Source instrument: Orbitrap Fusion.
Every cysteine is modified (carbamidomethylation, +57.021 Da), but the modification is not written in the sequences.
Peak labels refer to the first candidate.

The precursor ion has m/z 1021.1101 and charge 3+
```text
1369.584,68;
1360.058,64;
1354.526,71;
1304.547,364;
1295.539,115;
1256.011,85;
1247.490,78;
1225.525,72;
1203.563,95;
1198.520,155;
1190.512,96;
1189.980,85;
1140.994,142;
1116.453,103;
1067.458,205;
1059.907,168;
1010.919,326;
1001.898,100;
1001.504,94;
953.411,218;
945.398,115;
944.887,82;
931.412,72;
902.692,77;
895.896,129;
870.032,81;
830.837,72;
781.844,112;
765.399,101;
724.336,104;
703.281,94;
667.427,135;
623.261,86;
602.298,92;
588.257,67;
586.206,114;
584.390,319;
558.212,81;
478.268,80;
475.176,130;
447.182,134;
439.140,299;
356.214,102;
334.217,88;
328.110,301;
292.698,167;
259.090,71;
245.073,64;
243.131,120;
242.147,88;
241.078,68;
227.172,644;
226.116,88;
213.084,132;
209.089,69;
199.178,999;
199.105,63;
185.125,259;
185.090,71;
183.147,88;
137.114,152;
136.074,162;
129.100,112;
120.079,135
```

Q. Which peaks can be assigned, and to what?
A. y1 = 185.125, y4 = 584.390, y4(2+) = 292.698, y5 = 765.399, y12(2+) = 830.837, y14(2+) = 944.887, y16(2+) = 1059.907, y17(2+) = 1116.453, y18(2+) = 1189.980, y19(2+) = 1247.490, y21(3+) = 902.692, b2 = 227.172, b3 = 356.214, y5-98 = 667.427, y9-98(2+) = 602.298, y11-98(2+) = 724.336, y12-98(2+) = 781.844, y14-98(2+) = 895.896, y15-98(2+) = 953.411, y16-98(2+) = 1010.919, y17-98(2+) = 1067.458, y18-98(2+) = 1140.994, y19-98(2+) = 1198.520, y20-98(2+) = 1256.011, y21-98(2+) = 1304.547, a2 = 199.178, int(PD-28) = 185.090, int(PD) = 213.084, int(EE-18) = 241.078, int(LE) = 243.131, int(DE) = 245.073, int(EE) = 259.090, int(PDD) = 328.110, int(PDDF) = 475.176, int(PDDFL) = 588.257, int(PDDFLD) = 703.281, Imm-F = 120.079, Imm-Y = 136.074, y14(2+) 13C = 945.398

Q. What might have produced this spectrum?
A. ILEPDDFLDDLDDEDYEEDT[+79.9663]PK[+8.0142]R[+10.0083]R[+10.0083] - very high